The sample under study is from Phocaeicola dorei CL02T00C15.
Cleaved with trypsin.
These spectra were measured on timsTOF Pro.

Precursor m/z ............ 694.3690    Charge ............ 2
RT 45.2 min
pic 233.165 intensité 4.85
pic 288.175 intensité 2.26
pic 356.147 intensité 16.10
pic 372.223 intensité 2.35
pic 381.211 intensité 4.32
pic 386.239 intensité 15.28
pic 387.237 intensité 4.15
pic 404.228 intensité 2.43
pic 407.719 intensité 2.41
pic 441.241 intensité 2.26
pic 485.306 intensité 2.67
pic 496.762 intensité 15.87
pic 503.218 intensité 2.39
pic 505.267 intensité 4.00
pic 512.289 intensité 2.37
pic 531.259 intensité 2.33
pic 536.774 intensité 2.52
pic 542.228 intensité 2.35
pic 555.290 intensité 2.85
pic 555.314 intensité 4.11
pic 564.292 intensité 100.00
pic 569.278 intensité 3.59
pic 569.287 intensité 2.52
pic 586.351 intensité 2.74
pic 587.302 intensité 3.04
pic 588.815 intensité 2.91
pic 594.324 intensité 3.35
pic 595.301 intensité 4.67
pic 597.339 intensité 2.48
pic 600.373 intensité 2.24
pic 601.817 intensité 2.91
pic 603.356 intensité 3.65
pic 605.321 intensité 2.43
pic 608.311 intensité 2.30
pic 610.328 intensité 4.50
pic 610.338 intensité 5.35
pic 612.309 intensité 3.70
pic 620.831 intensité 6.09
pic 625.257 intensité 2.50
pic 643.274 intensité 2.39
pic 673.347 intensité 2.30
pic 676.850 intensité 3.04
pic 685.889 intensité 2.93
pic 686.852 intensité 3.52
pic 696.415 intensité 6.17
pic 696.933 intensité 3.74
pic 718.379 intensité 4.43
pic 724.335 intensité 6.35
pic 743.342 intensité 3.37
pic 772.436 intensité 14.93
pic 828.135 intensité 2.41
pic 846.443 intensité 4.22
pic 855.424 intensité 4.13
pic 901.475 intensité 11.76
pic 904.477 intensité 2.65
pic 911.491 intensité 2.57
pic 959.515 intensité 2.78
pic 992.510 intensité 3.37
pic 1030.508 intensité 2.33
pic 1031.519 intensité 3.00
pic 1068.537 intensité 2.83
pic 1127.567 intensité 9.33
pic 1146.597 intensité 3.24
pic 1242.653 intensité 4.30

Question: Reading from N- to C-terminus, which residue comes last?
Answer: That is lysine (K).

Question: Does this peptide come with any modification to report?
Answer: No, none.

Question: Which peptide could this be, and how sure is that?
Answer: {"FIPEEWTVPAAK": "99%"}

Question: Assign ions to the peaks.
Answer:
| m/z | ion |
|---|---|
| 386.239 | y4 |
| 485.306 | y5 |
| 586.351 | y6 |
| 772.436 | y7 |
| 901.475 | y8 |
| 1030.508 | y9 |
| 1127.567 | y10 |
| 564.292 | y10(2+) |
| 620.831 | y11(2+) |
| 555.290 | y10-H2O(2+) |
| 612.309 | y11-NH3(2+) |
| 233.165 | a2 |
| 356.147 | int PEE |
| 643.274 | int PEEWT |
| 1031.519 | y9+i |

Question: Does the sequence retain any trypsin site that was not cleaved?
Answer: No missed cleavages.